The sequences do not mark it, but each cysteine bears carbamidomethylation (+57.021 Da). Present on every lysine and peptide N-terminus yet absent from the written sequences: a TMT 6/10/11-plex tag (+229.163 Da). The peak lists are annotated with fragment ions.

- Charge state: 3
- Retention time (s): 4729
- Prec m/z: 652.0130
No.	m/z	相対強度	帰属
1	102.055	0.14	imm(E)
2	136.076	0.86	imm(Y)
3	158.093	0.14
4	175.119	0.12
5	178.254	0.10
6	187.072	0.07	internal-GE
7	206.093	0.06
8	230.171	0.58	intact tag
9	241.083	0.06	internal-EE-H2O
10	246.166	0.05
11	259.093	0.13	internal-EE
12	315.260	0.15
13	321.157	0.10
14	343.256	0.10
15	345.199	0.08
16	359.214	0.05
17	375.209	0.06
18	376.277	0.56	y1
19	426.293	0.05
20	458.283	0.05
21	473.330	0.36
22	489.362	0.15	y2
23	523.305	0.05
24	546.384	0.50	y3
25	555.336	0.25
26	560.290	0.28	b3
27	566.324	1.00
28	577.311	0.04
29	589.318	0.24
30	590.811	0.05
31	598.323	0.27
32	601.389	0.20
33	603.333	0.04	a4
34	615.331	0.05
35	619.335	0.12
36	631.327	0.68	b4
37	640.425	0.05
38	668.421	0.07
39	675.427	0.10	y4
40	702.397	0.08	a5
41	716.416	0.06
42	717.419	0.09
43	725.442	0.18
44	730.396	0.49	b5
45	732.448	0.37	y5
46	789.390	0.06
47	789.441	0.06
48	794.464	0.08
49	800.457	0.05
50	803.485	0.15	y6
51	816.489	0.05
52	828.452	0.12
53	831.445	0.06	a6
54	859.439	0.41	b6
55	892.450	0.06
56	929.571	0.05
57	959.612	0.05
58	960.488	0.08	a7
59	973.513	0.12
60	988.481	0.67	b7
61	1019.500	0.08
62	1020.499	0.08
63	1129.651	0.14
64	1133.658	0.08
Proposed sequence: NSEAVEEYAGEGLK [99%]
Modified residues: only the fixed ones
Precursor error: +3.8 ppm
Intensity explained: 55%
Backbone bonds with an ion: 11 of 13
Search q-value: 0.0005
Measured neutral mass: 1953.017 Da
Cleavage: one end was not made by the enzyme
Order not shown by the fragments: N1-E3

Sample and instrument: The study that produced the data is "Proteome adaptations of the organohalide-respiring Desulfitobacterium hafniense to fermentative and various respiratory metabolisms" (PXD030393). The origin of the sample is Desulfitobacterium hafniense DCB-2. Recorded for this sample: strain: DCB-2; material: cells; extract: OFF-Gel peptide fraction; fraction: 01. Digestion enzyme: trypsin. Acquired on Orbitrap Fusion Lumos with HCD.